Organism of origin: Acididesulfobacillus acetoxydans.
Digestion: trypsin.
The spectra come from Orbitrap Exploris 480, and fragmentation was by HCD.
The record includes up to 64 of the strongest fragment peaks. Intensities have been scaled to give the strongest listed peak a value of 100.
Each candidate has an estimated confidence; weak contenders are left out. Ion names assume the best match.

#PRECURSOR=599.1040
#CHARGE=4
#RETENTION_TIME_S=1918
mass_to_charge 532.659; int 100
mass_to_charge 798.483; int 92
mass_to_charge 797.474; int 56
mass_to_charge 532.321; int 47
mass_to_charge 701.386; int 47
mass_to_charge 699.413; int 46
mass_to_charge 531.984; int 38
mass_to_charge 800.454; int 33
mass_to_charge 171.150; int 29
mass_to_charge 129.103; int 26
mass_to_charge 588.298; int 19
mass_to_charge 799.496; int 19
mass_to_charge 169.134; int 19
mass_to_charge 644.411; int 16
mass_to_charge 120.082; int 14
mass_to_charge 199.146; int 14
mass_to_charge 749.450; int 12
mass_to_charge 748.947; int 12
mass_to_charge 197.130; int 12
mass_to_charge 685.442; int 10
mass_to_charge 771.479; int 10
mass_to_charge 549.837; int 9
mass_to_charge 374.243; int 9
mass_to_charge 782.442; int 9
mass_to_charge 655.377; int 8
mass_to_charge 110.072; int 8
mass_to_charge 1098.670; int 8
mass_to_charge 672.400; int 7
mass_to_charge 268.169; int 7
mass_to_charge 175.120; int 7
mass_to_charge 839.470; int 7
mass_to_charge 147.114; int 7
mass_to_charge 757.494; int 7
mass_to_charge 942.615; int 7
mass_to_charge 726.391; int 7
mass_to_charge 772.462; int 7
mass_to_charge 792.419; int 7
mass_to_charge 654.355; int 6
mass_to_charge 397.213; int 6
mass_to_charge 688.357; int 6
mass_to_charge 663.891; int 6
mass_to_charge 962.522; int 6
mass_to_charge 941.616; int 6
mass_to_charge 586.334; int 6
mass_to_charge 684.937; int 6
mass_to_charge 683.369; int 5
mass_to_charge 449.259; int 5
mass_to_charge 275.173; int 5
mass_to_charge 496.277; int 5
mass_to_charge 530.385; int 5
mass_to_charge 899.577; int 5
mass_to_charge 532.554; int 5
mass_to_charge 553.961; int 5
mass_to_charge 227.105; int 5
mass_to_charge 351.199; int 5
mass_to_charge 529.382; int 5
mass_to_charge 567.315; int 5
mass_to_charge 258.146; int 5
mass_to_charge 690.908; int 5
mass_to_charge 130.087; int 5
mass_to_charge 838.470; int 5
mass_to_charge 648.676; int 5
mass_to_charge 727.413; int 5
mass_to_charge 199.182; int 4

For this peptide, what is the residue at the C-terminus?
Lysine, symbol K.

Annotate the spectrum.
147.114 (y1), 275.173 (y2), 374.243 (y3), 672.400 (y6), 771.479 (y7), 899.577 (y8), 1098.670 (y10), 549.837 (y10(2+)), 663.891 (y12(2+)), 699.413 (y13(2+)), 748.947 (y14(2+)), 797.474 (y15(2+)), 531.984 (y15(3+)), 588.298 (b6), 701.386 (b7), 351.199 (b7(2+)), 800.454 (b8), 449.259 (b9(2+)), 129.103 (y1-18), 130.087 (y1-17), 258.146 (y2-17), 655.377 (y6-17), 683.369 (b7-18), 782.442 (b8-18), 772.462 (a8), 268.169 (internal-PVA), 397.213 (internal-PVAE), 496.277 (internal-PVAEV), 567.315 (internal-PVAEVA), 532.321 (y15(3+) M+1), 749.450 (y14(2+) M+1)

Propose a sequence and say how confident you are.
KTGATELVPVAEVAQKVQGIVQK
How sure: very high, 99%
Another precursor seems to contribute: VVPEKDALALIDLKIR, 3+, precursor 598.37. Ions: 175.120 (y1), 199.146 (b2), 529.382 (y4), 644.411 (y5), 757.494 (y6), 941.616 (y8)